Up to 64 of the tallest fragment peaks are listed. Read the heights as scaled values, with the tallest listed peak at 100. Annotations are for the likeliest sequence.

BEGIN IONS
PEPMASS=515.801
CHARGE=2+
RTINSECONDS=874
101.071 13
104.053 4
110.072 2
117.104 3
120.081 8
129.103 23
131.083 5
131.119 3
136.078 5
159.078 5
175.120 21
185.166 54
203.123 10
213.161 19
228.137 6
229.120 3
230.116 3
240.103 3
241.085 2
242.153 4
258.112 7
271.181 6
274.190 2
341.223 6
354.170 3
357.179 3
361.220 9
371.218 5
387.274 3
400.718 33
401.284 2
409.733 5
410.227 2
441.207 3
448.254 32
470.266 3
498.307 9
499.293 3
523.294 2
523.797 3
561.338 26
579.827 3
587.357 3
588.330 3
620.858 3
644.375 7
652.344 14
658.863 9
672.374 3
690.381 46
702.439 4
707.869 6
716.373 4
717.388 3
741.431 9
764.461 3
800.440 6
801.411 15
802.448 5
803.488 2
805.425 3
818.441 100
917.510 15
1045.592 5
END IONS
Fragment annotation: 175.12 y1 +R; 274.19 y2 +V; 361.22 y3 +S; 448.25 y4 +S; 561.34 y5 +L; 690.38 y6 +E; 818.44 y7 +Q; 917.51 y8 +V; 213.16 b2 +IV; 341.22 b3 +Q; 470.27 b4 +E; 672.37 y6-H2O; 801.41 y7-NH3; 400.72 y7-H2O^2; 185.17 a2; 228.14 internal-VQ; 230.12 internal-QE-CO; 258.11 internal-QE; 357.18 internal-VQE; 101.07 imm Q
Peptide: IVQELSSVR
How sure: very strong, 99%
Explained intensity: 66%
Cleavages seen: 8 of 8
From protein: AP endonuclease 2 (DEACI_1748, A0A8S0XZU9)
Organism: Acididesulfobacillus acetoxydans
Residues the ladder does not order: none

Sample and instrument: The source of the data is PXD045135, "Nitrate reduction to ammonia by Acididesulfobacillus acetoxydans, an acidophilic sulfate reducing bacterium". Species of origin: Acididesulfobacillus acetoxydans. The sample: strain: DSM 29876; material: cells; medium: anoxic basal medium with glycerol and yeast extract; time: mid-exponential phase; treatment: sulfate as electron acceptor (20 mM sulfate). The peptides come from proteins digested with trypsin. MS/MS on Orbitrap Exploris 480, fragmentation by HCD.